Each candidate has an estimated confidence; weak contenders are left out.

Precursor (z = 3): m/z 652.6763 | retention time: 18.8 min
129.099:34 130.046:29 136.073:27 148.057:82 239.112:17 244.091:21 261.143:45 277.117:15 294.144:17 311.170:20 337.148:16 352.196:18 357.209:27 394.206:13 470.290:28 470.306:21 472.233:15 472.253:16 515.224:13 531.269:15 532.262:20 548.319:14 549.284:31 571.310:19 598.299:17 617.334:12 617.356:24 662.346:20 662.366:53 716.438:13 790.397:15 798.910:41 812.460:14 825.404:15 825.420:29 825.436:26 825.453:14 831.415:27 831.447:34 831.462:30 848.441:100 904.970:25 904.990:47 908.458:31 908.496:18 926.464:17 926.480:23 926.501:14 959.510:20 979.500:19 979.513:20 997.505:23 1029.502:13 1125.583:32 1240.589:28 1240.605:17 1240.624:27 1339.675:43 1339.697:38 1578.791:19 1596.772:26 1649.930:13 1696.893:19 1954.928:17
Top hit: NPVTHIYTAQDVKEVIE (very strong, 99%)
Elemental formula: C87H138N22O29; Precursor error: +3.6 ppm; Intensity explained: 63%; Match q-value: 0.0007; Species: Homo sapiens; Order taken from the database: N1-V3, T4-H5, K13-E14
Labelled peaks:
130.046	y1-18
136.073	immonium Y
148.057	y1
239.112	int. TH
244.091	int. QD
261.143	y2
294.144	b3-17
311.170	b3
352.196	int. THI
394.206	b4-18
470.306	int. KEVI
531.269	b5-18
532.262	b5-17
548.319	int. PVTHI
549.284	b5
617.356	y5
662.366	b6
716.438	y6
790.397	b14-17^2+
798.910	b14^2+
825.420	b7
831.447	y7
848.441	b15^2+
904.990	b16^2+
908.458	b8-18
926.480	b8
959.510	y8
979.500	b9-18
997.505	b9
1125.583	b10
1240.589	b11
1339.675	b12
1578.791	b14-18
1596.772	b14

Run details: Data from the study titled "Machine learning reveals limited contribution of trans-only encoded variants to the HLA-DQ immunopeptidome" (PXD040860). The sample was taken from Homo sapiens. Conditions of this sample: run type: fraction series; strain: IHW09060; material: HLA-homozygous B lymphoblastoid cells; medium: RPMI with 15% fetal bovine serum and sodium pyruvate; extract: HLA-DQ-bound peptides (SPVL3 antibody affinity eluate); fraction: RP-HPLC fraction 21. Proteolytic digestion was not part of the sample preparation. The instrument used was TripleTOF 5600.